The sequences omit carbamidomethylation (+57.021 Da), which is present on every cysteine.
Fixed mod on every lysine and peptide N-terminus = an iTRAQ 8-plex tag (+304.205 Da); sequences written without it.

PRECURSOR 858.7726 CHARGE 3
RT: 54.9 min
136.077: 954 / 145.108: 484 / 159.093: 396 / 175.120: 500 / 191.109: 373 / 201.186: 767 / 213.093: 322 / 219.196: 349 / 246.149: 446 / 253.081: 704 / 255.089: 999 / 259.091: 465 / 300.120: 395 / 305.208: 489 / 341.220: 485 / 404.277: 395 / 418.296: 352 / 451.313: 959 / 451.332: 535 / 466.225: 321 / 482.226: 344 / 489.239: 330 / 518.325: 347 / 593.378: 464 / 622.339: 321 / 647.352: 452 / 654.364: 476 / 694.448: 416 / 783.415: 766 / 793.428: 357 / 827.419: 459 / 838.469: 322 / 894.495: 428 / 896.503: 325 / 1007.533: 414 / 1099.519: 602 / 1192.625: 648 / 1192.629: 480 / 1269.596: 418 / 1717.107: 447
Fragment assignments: 175.120: y1; 518.325: b2; 827.419: y6; 1007.533: b6; 1099.519: y9; 1192.625: b8
Ranked matches:
1. NVFQVDQGLGIGSQFPFFNR (prob. 90%)
Chemical formula: C112[13C]7H176N31[15N]O32; Calculated mass: 2573.3334 Da; Mass error: -14.5 ppm; Intensity explained: 15%; Bonds covered: 6 of 19; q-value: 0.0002; Measured neutral mass: 2573.296 Da; Residues whose order the peaks leave open: N1-V2, F3-D6, Q7-G8, L9-I11, G12-Q14, F15-N19

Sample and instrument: The sample comes from Arachis hypogaea. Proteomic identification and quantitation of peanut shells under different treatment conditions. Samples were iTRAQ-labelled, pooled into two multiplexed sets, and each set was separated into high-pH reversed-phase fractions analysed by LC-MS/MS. Sample conditions: run type: fraction series; material: shell; extract: high-pH reversed-phase peptide fraction; itraq channels: mixed treatment conditions. The protease here was trypsin. The data come from TripleTOF 5600.